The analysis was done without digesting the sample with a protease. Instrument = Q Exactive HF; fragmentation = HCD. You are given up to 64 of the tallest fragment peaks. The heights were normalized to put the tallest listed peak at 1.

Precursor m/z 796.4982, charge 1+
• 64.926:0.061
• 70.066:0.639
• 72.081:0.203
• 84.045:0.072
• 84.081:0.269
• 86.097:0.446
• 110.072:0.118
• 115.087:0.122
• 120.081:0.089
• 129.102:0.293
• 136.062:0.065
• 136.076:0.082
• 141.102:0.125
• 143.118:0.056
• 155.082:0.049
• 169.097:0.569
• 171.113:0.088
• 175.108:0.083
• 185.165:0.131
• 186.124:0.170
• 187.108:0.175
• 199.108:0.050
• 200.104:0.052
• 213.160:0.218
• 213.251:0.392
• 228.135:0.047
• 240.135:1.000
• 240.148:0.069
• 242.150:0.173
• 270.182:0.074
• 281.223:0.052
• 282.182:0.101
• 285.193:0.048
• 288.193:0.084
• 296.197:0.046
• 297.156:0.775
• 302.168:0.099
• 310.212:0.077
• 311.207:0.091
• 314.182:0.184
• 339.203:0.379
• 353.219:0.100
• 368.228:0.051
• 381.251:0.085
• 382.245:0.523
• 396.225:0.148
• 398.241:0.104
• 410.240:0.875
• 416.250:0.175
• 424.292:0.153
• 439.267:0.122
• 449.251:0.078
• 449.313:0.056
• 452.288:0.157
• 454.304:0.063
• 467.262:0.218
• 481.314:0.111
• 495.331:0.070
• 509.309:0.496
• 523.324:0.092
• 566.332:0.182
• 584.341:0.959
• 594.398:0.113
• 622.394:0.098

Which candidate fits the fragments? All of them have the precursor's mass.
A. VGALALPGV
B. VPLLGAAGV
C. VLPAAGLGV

C
The b and y ion matches total 3 for A, 3 for B and 10 for C.

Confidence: 99%
Peak labels: 175.108 -> y2 +GV, 288.193 -> y3 +L, 416.250 -> y5 +AG, 584.341 -> y7 +PA, 213.160 -> b2 +VL, 310.212 -> b3 +P, 381.251 -> b4 +A, 452.288 -> b5 +A, 509.309 -> b6 +G, 622.394 -> b7 +L, 270.182 -> y3-H2O, 185.165 -> a2, 424.292 -> a5, 481.314 -> a6, 594.398 -> a7, 200.104 -> int. AAG, 228.135 -> int. GLG, 240.135 -> int. PAA, 242.150 -> int. AGL, 282.182 -> int. LPA, 297.156 -> int. PAAG, 353.219 -> int. LPAA, 410.240 -> int. PAAGL, 467.262 -> int. PAAGLG, 70.066 -> imm(P), 72.081 -> imm(V), 86.097 -> imm(L/I)